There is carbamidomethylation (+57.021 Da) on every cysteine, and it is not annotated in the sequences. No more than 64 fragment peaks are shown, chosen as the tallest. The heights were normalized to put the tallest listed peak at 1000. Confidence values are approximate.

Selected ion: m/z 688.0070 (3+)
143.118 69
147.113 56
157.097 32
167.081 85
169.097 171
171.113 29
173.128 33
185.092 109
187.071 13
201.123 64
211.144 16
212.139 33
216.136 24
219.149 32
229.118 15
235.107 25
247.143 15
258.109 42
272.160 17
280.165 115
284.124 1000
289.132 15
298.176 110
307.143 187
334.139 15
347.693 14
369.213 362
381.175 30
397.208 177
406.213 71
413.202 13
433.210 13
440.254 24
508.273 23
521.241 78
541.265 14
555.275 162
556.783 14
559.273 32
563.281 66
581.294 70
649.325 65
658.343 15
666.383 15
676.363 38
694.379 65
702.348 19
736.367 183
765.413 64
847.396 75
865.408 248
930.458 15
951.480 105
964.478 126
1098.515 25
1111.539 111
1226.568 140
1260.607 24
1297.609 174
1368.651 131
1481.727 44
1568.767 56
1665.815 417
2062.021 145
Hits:
* PADLPSLAADFVESKDVCK (confidence 99%)
Chemical formula: C90H144N22O31S | Theoretical neutral mass: 2061.0089 Da | Precursor mass error: -4.7 ppm | Bond coverage: 16 of 18 | Protein match: Albumin (ALB, P02768) | Cleavage: one end was not made by the enzyme
Peak labels:
y1: 147.113
internal PS-CO: 157.097
internal PS-H2O: 167.081
b2: 169.097
internal SL-CO: 173.128
internal PS: 185.092
internal AD: 187.071
internal SL: 201.123
internal LP: 211.144
internal SK: 216.136
internal FV-CO: 219.149
internal DL: 229.118
internal FV: 247.143
internal AAD: 258.109
internal SLA: 272.160
internal LPS-H2O: 280.165
b3: 284.124
y2-H2O: 289.132
internal LPS: 298.176
y2: 307.143
internal ADF: 334.139
a4: 369.213
b4: 397.208
y3: 406.213
internal DLPS: 413.202
y7^2+: 433.210
internal PSLAA: 440.254
y4: 521.241
internal PSLAAD: 555.275
b6-H2O: 563.281
b6: 581.294
a7: 666.383
b7-H2O: 676.363
b7: 694.379
y6: 736.367
b8: 765.413
y7-H2O: 847.396
y7: 865.408
b10: 951.480
y8: 964.478
y9: 1111.539
y10: 1226.568
y11: 1297.609
y12: 1368.651
y13: 1481.727
y14: 1568.767
y15: 1665.815
precursor: 2062.021

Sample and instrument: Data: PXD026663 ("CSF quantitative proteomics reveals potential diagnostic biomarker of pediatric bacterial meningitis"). Organism of origin: Homo sapiens. Sample details: material: cerebrospinal fluid. enzyme=trypsin. Which instrument? Q Exactive. Processing: isotope clusters collapsed and converted to charge 1; other peaks left as measured.